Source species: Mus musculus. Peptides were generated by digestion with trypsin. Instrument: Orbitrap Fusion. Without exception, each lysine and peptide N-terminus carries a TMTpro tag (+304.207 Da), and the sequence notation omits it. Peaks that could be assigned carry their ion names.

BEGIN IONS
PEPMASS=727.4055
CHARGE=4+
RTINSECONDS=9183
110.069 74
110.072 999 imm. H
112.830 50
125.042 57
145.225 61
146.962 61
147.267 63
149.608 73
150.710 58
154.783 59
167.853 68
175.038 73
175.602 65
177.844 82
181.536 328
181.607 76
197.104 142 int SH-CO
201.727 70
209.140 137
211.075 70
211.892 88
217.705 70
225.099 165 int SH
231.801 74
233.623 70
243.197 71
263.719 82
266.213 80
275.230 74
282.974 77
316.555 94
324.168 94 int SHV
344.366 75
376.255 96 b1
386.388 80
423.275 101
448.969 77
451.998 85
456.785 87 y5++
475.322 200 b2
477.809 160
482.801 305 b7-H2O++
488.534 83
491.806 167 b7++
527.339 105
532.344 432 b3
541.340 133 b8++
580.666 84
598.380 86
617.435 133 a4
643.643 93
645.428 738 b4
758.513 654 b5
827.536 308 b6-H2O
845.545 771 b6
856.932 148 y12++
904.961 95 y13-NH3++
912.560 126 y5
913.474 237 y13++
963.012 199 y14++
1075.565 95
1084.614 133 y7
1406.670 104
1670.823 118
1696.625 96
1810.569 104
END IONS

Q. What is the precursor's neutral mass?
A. Taking the proton mass 1.00728 off the m/z and then multiplying by 4 gives 2905.593 Da.

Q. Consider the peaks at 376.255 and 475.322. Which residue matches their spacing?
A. The gap comes to 99.067. The residue that fits is valine (V), residue mass 99.068.

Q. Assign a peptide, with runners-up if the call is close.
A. AVGLISHVLEQNQEGDAAYRK
Assignment confidence: 0.99

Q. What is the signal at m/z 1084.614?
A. m/z 1084.614, ion y7, the last 7 residues (GDAAYRK), charge 1+.

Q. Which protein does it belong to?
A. Methylglutaconyl-CoA hydratase, mitochondrial (Auh, Q9JLZ3), residues 225 to 245.

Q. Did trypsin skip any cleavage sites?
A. 1: after R20.

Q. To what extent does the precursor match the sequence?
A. The error is +0.8 ppm relative to the theoretical m/z of 727.4050.